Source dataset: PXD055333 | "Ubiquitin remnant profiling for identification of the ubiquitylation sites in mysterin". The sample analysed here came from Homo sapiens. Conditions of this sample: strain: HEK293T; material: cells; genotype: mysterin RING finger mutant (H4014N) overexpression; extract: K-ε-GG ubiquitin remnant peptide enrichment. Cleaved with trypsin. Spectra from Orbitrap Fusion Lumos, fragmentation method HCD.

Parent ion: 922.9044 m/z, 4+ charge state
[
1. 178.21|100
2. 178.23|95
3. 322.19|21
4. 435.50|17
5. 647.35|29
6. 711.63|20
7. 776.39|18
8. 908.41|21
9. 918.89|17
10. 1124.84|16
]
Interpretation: YC(+57.02)ADQQPENHEVDTSVSGAGC(+57.02)TTYK(+114.04)EPLDFR
Posterior probability: 60%
Ion assignments: {"322.19": "y2", "647.35": "y5", "776.39": "y6", "908.41": "y15(2+)"}